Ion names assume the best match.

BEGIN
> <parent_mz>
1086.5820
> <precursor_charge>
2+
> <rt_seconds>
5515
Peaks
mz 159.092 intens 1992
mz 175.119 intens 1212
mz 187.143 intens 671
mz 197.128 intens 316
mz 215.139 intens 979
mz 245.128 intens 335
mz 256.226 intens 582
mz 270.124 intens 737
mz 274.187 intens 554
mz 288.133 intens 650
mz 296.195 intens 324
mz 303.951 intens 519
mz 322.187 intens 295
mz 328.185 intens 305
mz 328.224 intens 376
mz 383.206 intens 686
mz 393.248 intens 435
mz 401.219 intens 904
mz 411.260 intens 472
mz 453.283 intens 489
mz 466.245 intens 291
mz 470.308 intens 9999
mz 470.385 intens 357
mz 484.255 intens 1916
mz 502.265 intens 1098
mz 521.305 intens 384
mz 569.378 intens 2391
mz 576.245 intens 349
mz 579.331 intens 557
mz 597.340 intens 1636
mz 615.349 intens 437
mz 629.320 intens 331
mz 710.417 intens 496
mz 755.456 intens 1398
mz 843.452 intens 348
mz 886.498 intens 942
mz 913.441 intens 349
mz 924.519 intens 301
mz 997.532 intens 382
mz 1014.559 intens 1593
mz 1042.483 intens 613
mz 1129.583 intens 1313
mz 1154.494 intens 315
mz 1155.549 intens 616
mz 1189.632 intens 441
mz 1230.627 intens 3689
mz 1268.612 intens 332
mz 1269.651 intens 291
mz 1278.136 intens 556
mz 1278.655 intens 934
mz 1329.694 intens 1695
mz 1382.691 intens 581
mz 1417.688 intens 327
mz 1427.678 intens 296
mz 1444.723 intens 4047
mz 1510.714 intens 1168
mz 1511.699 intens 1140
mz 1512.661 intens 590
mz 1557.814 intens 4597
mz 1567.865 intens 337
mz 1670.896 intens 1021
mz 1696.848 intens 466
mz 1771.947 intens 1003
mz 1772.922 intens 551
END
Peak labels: y1 +R = 175.119; y2 +V = 274.187; y4 +PV = 470.308; y5 +V = 569.378; y6 +W = 755.456; y7 +M = 886.498; y8 +Q = 1014.559; y9 +D = 1129.583; y10 +T = 1230.627; y11 +V = 1329.694; y12 +D = 1444.723; y13 +L = 1557.814; y14 +I = 1670.896; y15 +T = 1771.947; b2 +TL = 215.139; b3 +W = 401.219; b4 +T = 502.265; b5 +I = 615.349; b7 +LD = 843.452; y4-NH3 = 453.283; y8-NH3 = 997.532; b2-H2O = 197.128; b3-H2O = 383.206; b4-H2O = 484.255; b5-H2O = 597.340; b6-H2O = 710.417; b8-H2O = 924.519; a2 = 187.143; int. WT-H2O = 270.124; int. WT = 288.133; int. VPV = 296.195; int. LDV = 328.185; int. TIL = 328.224; W immonium = 159.092
Candidates, best first:
1. TLWTILDVTDQMWVPVVR - secure
Modified residues: none; Chemical formula: C101H158N24O27S; Theoretical neutral mass: 2171.1449 Da; Precursor error: +2.1 ppm; Bonds covered: 15 of 17; From protein: Phosphoglycerate mutase 2 (Pgam2, O70250); Location: 66-83; Precursor neutral mass: 2171.149 Da

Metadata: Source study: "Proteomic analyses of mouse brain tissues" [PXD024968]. The sample material stems from Mus musculus. Enzyme: trypsin. Instrument and fragmentation method: Q Exactive HF, HCD.